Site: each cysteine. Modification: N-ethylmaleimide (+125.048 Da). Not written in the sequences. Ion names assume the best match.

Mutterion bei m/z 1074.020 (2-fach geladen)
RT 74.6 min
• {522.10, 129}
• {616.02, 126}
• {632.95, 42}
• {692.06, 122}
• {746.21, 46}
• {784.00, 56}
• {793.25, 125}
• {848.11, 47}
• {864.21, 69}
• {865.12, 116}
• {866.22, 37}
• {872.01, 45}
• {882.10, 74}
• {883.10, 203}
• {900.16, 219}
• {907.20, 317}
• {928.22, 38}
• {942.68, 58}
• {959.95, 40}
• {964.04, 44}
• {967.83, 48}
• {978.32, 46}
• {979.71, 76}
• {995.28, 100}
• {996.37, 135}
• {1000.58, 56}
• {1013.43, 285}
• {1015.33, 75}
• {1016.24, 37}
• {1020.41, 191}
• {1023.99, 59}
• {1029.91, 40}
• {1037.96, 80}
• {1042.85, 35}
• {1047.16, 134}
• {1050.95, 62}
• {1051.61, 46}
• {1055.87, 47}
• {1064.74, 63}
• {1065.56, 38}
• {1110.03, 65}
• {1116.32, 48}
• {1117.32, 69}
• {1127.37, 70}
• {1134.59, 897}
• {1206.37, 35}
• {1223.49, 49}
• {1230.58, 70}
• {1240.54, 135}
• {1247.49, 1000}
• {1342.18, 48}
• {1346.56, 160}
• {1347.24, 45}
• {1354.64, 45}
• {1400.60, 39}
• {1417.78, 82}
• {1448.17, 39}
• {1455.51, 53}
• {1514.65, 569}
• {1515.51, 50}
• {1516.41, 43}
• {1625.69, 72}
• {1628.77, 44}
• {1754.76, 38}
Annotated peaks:
- y4, 522.10
- y6, 692.06
- y7, 793.25
- y8, 907.20
- y9, 1020.41
- y10, 1134.59
- y11, 1247.49
- y12, 1346.56
- y13, 1417.78
- y14, 1514.65
- y15, 1628.77
- y16++, 872.01
- b9, 900.16
- b10, 1013.43
- b11, 1127.37
- b12, 1240.54
- b13, 1354.64
- b14, 1455.51
- b16, 1625.69
- b17, 1754.76
- y10-NH3, 1117.32
- y11-NH3, 1230.58
- y13-NH3, 1400.60
- b6-NH3, 616.02
- b10-H2O, 995.28
- b10-NH3, 996.37
- b12-NH3, 1223.49
- y14 isotope, 1515.51
Rank 1: TSSENNPAVININTGIESMR
Assignment confidence: 0.99
PTMs: none
Theoretical neutral mass: 2146.0324 Da
Explained intensity: 71%
Neutral mass: 2146.025 Da
Residues whose order the peaks leave open: T1-E4, G15-I16, S18-R20

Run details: The digesting enzyme was trypsin. Note that the data were acquired on Orbitrap Fusion Lumos with CID fragmentation. Fragments were measured at unit resolution, so match them within 0.5 m/z.